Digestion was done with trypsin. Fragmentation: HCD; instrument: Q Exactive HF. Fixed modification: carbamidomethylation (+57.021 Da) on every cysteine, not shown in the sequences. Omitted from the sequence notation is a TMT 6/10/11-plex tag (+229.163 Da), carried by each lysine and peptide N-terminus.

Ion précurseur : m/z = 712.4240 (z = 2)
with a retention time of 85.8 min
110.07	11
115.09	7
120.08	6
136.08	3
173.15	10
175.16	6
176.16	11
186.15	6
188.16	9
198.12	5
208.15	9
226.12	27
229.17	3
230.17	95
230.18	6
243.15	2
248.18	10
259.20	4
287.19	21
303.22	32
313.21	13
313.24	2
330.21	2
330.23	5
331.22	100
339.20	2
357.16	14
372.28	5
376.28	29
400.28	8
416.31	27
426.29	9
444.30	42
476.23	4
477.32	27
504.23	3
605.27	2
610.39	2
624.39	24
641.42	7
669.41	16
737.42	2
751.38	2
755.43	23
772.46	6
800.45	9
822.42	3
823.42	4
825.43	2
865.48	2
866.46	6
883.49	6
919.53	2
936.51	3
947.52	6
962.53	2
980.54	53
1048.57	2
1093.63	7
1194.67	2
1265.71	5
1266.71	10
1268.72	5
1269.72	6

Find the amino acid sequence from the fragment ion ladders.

Precursor record: m/z 712.4240 | charge 2+ | neutral mass 1422.833 Da.

y series from the C-terminal end, starting value H2O + H+ (19.018):
y1 376.28: +357.26 = K(+229.16)
y2 477.32: +101.04 = T
y3 624.39: +147.07 = F
y4 755.43: +131.04 = M
y5 883.49: +128.06 = Q
y6 980.54: +97.05 = P
y7 1093.63: +113.09 = L/I
What remains between the final y ion and the whole peptide (MH+)? 330.21 = T with the terminal +229.16

Series: b; read from: N-terminus; start: a proton (1.007):
b1 331.22: +330.21 = T with the terminal +229.16
b2 444.30: +113.08 = L/I
b4 669.41: +225.11 = a mass that would fit P + Q
b5 800.45: +131.04 = M
b6 947.52: +147.07 = F
b7 1048.57: +101.05 = T
From the last b ion to the whole peptide (MH+, less water): 357.26 = K(+229.16)

The peptide that matches is TLPQMFTK, with a calculated mass of 1422.831 Da. Caveat: nothing in these steps tells L from I.

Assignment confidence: 99%
What each peak is:
  120.08 Imm-F
  198.12 internal-PQ-CO
  226.12 internal-PQ
  230.17 intact tag
  303.22 a1
  331.22 b1
  339.20 internal-LPQ
  357.16 internal-PQM
  376.28 y1
  416.31 a2
  426.29 b2-H2O
  444.30 b2
  477.32 y2
  504.23 internal-PQMF
  605.27 internal-PQMFT
  624.39 y3
  641.42 a4
  669.41 b4
  737.42 y4-H2O
  755.43 y4
  772.46 a5
  800.45 b5
  865.48 y5-H2O
  866.46 y5-NH3
  883.49 y5
  919.53 a6
  947.52 b6
  962.53 y6-H2O
  980.54 y6
  1048.57 b7
  1093.63 y7